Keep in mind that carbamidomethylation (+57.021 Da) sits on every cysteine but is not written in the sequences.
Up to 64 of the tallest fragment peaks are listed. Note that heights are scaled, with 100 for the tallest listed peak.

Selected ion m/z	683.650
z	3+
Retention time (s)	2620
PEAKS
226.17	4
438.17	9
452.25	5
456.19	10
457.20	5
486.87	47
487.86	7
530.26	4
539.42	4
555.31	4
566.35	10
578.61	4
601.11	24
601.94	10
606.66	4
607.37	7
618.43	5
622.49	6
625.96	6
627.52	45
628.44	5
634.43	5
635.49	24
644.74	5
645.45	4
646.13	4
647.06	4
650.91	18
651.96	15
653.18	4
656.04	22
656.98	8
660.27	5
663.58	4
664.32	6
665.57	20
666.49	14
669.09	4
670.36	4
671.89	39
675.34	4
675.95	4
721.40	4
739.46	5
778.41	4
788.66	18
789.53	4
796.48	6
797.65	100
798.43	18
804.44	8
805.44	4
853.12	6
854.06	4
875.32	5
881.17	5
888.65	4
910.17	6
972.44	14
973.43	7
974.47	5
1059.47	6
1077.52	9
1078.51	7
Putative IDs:
1. ETPQPEGGPPSPAGT(ph)PPQPK	confident
Bond coverage: 7 of 19; Protein match: Junctophilin-2 (Jph2, Q9ET78); Residues whose order the peaks leave open: E1-T2, P3-Q4, P5-G7, P9-S11, P12-A13, G14-T15, P16-K20
Peak assignments: 797.65 y16²⁺; 486.87 b10-H2O²⁺ or y9²⁺; 627.52 y12²⁺; 635.49 y14-H3PO4²⁺; 656.04 y13²⁺; 650.91 precursor-H3PO4³⁺; 972.44 y9; 456.19 b4; 566.35 y5; 1077.52 b11; 438.17 b4-H2O or y8²⁺; 804.44 y7; 1078.51 b11 isotope; 910.17 y18²⁺; 796.48 b8; 664.32 b6-H2O; 739.46 b7; 452.25 y4-NH3; 778.41 b8-H2O; 805.44 y7 isotope; 721.40 b7-H2O

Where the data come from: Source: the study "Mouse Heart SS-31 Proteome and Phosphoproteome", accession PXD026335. Sample organism: Mus musculus. The study asks how aging changes the heart proteome and phosphoproteome in mice, and whether the mitochondria-targeted peptide elamipretide (SS-31) reverses these changes. Hearts from young mice, old mice, and old mice treated with elamipretide for 8 weeks were analysed by label-free shotgun proteomics. The sample: material: heart; extract: phosphopeptide enrichment (Fe-IMAC); method: LTQ Orbitrap Velos, CID ion trap MS/MS. Protease used: trypsin. Fragmentation: CID. Fragment m/z values are accurate only to about 0.5.